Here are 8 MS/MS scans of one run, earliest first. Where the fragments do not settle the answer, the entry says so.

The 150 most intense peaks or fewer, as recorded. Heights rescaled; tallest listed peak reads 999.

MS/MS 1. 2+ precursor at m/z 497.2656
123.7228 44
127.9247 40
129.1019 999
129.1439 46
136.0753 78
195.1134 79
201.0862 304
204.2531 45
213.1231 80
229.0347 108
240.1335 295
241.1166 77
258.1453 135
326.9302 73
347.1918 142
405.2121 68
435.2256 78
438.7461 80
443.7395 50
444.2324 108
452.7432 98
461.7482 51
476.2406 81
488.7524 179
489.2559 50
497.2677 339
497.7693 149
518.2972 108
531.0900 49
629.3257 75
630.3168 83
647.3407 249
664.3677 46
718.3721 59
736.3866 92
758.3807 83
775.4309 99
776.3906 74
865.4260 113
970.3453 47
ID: KEFIEKEA (99%)
Precursor mass error: -1.2 ppm
Peak labels:
mz,ion
201.09,y2-18
240.13,b2-18
241.12,b2-17
258.15,b2
347.19,y3
405.21,b3
443.74,b7-18^2+
444.23,b7-17^2+
452.74,b7^2+
476.24,y4
488.75,p-17^2+
489.26,p-17^2+ iso1
497.27,p^2+
497.77,p^2+ iso1
518.30,b4
629.33,b5-18
630.32,b5-17
647.34,b5
718.37,y6-18
736.39,y6
775.43,b6
865.43,y7

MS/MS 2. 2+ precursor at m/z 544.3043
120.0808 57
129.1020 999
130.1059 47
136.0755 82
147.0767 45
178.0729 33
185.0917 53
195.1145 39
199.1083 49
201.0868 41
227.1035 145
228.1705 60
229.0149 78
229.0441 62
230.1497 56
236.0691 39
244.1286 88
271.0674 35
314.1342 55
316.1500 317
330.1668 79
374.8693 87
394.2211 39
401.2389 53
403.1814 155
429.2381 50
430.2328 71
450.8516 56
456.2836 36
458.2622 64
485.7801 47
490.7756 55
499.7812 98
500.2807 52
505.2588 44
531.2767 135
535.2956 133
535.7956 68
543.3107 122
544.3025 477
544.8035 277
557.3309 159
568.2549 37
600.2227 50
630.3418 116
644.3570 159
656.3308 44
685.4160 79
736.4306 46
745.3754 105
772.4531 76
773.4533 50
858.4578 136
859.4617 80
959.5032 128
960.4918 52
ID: KTLDVKSPEA (99%)
Precursor mass error: +1.8 ppm
Peak labels:
mz,ion
201.09,y2-18
230.15,b2
314.13,internal-SPE
316.15,y3
330.17,internal-TLD
403.18,y4
430.23,internal-DVKS
456.28,internal-LDVK
458.26,b4
490.78,b9-18^2+
499.78,b9^2+
500.28,b9^2+ iso1
531.28,y5
535.30,p-18^2+
535.80,p-18^2+ iso1
544.30,p^2+
544.80,p^2+ iso1
557.33,b5
630.34,y6
685.42,b6
745.38,y7
772.45,b7
773.45,b7 iso1
858.46,y8
859.46,y8 iso1
959.50,y9

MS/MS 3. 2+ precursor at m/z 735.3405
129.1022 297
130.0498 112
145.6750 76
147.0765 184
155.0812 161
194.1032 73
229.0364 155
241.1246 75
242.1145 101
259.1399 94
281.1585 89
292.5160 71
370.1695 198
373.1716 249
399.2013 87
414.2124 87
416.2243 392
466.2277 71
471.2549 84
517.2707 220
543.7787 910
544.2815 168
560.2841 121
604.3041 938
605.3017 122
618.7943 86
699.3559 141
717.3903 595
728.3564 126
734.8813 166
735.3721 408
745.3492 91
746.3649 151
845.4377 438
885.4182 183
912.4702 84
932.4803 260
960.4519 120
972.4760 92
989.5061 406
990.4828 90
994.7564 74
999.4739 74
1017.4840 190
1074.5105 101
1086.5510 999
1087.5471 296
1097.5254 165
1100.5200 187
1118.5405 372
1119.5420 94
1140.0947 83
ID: KQEAELGEPDPEQ (90%)
Precursor mass error: -1.2 ppm
Peak labels:
mz,ion
130.05,y1-17
147.08,y1
373.17,y3
699.36,b6
885.42,b8
1097.53,b10

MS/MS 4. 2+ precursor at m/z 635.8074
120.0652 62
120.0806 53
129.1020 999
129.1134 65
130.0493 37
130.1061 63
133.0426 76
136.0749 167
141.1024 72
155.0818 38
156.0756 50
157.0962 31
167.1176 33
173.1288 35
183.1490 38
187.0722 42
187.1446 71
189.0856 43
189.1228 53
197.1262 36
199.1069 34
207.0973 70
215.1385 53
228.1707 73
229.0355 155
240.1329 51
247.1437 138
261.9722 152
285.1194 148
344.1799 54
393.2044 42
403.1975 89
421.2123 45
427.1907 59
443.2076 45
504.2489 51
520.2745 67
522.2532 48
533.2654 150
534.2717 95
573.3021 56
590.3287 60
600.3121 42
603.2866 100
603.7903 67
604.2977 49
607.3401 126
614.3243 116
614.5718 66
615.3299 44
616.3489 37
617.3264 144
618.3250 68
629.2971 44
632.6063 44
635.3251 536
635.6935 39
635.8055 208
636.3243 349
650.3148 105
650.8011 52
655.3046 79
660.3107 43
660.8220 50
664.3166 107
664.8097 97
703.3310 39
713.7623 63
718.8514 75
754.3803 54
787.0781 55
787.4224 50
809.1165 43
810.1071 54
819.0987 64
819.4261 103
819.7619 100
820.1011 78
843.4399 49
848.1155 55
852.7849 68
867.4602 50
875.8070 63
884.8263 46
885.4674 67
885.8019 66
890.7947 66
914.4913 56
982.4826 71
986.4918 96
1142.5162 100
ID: KC(+57.02)DLVLDAAHE (90%)
Precursor mass error: -1.6 ppm
Peak labels:
mz,ion
130.05,y1-18
133.04,imm(C(cam))
285.12,y2
427.19,y4
635.81,p^2+
655.30,y6
754.38,y7
867.46,y8
982.48,y9
986.49,b9
1142.52,y10

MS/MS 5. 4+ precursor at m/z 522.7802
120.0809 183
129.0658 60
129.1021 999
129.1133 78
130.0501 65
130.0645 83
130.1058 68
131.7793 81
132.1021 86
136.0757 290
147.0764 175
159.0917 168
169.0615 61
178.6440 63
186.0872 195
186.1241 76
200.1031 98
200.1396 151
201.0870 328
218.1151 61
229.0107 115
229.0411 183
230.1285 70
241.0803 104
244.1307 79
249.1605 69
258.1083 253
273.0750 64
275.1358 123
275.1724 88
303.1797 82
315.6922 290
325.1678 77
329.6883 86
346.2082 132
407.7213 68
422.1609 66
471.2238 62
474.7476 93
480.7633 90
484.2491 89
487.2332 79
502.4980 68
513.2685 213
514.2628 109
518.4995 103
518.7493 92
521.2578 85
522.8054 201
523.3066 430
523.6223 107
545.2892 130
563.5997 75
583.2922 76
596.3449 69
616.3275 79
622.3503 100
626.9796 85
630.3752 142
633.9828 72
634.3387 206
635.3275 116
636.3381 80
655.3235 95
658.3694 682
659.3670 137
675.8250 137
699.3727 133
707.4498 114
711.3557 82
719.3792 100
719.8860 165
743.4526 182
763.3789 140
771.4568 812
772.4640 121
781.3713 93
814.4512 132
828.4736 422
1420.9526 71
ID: KKLAEENPDLQEAYIAKQ (90%)
Precursor mass error: +0.9 ppm
Peak labels:
mz,ion
129.07,y1-18
129.10,b2^2+
130.05,y1-17
136.08,imm(Y)
147.08,y1
275.17,y2
346.21,y3
513.27,b9^2+
622.35,y5

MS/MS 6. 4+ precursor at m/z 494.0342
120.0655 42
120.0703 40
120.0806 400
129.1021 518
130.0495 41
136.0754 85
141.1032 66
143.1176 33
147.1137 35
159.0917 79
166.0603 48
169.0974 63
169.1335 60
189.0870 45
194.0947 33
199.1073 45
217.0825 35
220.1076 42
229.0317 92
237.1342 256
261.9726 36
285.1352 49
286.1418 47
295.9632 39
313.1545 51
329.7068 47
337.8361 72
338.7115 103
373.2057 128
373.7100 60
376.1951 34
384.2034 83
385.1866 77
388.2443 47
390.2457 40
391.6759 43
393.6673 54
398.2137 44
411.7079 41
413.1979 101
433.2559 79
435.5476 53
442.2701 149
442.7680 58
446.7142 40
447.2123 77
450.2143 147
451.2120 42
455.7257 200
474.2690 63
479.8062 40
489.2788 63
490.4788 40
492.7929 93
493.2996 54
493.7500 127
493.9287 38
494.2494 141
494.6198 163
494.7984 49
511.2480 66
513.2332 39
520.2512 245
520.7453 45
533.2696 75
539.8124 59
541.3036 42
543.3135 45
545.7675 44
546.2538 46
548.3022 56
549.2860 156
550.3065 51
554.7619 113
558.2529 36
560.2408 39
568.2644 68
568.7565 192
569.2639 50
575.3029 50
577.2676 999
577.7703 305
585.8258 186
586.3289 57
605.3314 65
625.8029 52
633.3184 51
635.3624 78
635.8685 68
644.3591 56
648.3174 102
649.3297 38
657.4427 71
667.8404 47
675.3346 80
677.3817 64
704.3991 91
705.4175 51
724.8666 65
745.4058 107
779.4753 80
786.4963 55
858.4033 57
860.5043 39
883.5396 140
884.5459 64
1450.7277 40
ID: KGKGFSVVADTPELQRIK (90%)
Precursor mass error: -1.5 ppm
Peak labels:
mz,ion
120.08,imm(F)
129.10,y1-18
147.11,y1
169.10,b2-17
442.27,y7^2+
442.77,y7^2+ iso1
541.30,y9-18^2+
550.31,y9^2+
585.83,y10^2+
586.33,y10^2+ iso1
605.33,b6
635.36,y11^2+
635.87,y11^2+ iso1
657.44,y5
704.40,b7
786.50,y6
883.54,y7
884.55,y7 iso1

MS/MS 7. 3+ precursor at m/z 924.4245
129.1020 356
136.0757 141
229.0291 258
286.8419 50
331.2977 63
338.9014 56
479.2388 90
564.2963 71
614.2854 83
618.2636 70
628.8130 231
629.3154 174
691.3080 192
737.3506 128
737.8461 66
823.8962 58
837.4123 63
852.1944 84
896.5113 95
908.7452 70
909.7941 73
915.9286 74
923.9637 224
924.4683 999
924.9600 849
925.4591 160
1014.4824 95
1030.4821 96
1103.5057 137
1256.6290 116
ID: KAYHEQLSVAEITSSC(+57.02)FEPNSQM(+15.99)V (60%)
Peak labels:
mz,ion
136.08,imm(Y)
479.24,b8^2+
564.30,b10^2+
628.81,b11^2+
629.32,b11^2+ iso1
691.31,y6
1256.63,b11

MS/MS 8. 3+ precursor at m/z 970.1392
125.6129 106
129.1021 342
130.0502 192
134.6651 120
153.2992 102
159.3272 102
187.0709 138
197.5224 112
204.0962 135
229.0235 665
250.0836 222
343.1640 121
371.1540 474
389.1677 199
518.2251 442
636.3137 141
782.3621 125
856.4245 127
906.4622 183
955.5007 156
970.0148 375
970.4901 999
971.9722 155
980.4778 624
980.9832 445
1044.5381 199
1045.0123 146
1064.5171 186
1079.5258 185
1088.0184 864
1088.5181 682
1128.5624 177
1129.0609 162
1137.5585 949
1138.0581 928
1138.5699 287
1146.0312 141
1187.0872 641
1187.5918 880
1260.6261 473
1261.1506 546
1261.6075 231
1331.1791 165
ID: (+42.01)-STGTFVVSQPLNYRGGARVEPADASGTE (60%)
Peak labels:
mz,ion
130.05,b1
187.07,internal-AD
371.15,b4-18
389.17,b4
518.23,b5-18
971.97,y19-17^2+
980.48,y19^2+
980.98,y19^2+ iso1
1079.53,y21-17^2+
1088.02,y21^2+
1088.52,y21^2+ iso1
1128.56,y22-18^2+
1129.06,y22-18^2+ iso1
1137.56,y22^2+
1138.06,y22^2+ iso1
1187.09,y23^2+
1187.59,y23^2+ iso1
1260.63,y24^2+

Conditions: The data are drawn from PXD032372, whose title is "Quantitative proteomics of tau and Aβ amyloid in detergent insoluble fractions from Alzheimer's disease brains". Sample species: Homo sapiens. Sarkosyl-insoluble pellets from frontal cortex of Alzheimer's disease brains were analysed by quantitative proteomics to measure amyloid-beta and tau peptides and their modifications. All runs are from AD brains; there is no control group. Sample details: material: frontal cortex; clinical group: Alzheimer's disease. The proteins underwent Lys-N digestion. How were the spectra acquired? On Orbitrap Eclipse, using HCD.